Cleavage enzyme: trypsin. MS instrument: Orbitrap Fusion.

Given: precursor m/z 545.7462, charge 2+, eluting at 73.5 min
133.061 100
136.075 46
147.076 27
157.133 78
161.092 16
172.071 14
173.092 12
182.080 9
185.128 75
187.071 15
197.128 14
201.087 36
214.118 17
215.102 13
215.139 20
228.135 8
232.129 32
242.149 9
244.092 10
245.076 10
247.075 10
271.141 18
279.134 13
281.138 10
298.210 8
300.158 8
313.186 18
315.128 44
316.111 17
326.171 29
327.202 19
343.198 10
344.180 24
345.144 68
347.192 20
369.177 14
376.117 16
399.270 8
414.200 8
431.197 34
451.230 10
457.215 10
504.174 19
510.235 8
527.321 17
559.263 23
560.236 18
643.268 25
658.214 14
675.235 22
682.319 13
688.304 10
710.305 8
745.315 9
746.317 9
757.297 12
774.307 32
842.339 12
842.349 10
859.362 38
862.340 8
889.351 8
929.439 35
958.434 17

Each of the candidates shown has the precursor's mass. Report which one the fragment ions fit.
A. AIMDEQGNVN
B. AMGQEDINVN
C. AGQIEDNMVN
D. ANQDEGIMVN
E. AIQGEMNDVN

The peptide is AIMDEQGNVN (A). Matched b and y ions: 9 for A, 5 for B, 4 for C, 4 for D and 6 for E.

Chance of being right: 0.99
Explained peaks: 133.06: y1 | 232.13: y2 | 185.13: b2 | 431.20: b4 | 560.24: b5 | 688.30: b6 | 745.32: b7 | 859.36: b8 | 958.43: b9 | 214.12: y2-H2O | 215.10: y2-NH3 | 643.27: y6-NH3 | 757.30: y7-H2O | 889.35: y8-NH3 | 842.34: b8-NH3 | 157.13: a2 | 271.14: int(GNV) | 315.13: int(EQG) | 376.12: int(MDE) | 504.17: int(MDEQ)